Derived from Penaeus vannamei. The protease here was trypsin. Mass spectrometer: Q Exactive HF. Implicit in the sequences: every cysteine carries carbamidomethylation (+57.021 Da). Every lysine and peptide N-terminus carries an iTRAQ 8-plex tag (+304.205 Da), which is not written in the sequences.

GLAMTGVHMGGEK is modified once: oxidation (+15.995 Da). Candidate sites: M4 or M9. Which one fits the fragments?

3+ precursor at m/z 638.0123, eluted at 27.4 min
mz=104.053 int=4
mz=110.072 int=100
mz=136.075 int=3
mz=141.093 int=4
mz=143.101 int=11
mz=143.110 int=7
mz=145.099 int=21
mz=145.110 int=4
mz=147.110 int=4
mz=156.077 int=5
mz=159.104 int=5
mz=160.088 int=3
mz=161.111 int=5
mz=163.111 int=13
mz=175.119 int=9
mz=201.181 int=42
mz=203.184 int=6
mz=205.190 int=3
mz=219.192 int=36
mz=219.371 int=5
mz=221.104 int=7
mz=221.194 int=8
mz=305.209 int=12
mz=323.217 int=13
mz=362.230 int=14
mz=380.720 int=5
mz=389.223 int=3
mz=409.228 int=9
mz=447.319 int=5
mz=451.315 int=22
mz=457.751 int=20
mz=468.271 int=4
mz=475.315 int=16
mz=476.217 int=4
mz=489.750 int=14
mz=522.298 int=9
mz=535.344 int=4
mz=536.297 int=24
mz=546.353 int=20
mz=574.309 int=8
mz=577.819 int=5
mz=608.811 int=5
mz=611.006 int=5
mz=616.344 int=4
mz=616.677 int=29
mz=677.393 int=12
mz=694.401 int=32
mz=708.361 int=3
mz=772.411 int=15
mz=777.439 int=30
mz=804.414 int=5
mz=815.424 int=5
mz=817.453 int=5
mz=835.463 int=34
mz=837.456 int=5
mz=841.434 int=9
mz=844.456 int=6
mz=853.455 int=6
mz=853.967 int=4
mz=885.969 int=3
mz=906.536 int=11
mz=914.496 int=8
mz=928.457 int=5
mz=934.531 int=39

The site turns out to be M9: GLAMTGVHM(+15.99)GGEK. Supporting ion data: b8(2+) at 536.297, b6 at 835.463 and b7 at 934.531. Fit: M9, not M4.

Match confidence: very high
Peak annotations: 104.05 immonium M, 110.07 immonium H, 305.21 cleaved tag, 362.23 b1, 447.32 a2, 451.32 y1, 457.75 y6-CH4SO(2+), 475.32 b2, 489.75 y6(2+), 536.30 b8(2+), 546.35 b3, 616.68 p-CH4SO(3+), 677.39 b4, 694.40 y4, 777.44 y5-CH4SO, 817.45 b6-H2O, 835.46 b6, 841.43 y5, 906.54 a7, 914.50 y6-CH4SO, 934.53 b7